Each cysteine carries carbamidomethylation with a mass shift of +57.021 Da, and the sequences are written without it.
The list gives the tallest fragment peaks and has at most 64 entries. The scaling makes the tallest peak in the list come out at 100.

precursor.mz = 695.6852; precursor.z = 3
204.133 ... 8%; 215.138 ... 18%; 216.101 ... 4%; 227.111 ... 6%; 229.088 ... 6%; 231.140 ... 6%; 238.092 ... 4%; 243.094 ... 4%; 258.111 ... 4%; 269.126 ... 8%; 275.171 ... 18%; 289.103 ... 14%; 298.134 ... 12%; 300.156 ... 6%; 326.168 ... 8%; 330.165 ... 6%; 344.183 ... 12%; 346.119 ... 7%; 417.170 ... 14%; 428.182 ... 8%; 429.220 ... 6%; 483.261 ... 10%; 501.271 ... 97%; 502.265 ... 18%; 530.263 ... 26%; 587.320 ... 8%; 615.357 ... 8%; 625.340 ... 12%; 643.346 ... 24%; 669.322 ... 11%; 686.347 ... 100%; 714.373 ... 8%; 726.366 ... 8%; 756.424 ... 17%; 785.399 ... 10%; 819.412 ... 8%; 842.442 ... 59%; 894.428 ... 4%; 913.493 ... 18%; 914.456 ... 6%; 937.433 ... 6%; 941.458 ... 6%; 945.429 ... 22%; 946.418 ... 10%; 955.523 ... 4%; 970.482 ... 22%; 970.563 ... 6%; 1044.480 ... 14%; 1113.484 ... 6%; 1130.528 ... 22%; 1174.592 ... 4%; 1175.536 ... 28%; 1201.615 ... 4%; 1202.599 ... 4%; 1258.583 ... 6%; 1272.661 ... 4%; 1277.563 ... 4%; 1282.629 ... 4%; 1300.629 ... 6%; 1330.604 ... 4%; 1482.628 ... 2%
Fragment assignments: y2 204.13 | b2 215.14 | y3 275.17 | b3-H2O 326.17 | b3 344.18 | int. QCG 346.12 | y5-H2O 483.26 | y5 501.27 | a4 502.27 | b4 530.26 | b5-H2O 625.34 | b5 643.35 | y7-NH3 669.32 | y7 686.35 | b6 756.42 | y9 842.44 | b8 955.52 | y11 970.48 | y12-NH3 1113.48 | y12 1130.53 | y13 1258.58 | b12-H2O 1282.63 | b12 1300.63
Possible sequences:
#1 LTEWIIAQCGAGVGQPEAGK, probability 0.99
Calculated mass: 2084.0361 Da; Bonds covered: 14 of 19; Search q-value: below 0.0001; Stretches of unproven order: L1-T2, G10-A11, G14-Q15, P16-E17, G19-K20

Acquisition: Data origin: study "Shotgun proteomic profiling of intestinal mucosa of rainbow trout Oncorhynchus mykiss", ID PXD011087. Organism of origin: Oncorhynchus mykiss. Experimental condition: material: posterior intestinal mucosa; treatment: mock exposure (sterile tryptic soya broth); time: 3 days post exposure; extract: FASP tryptic digest. The digestion used trypsin. The instrument in this experiment was TripleTOF 5600.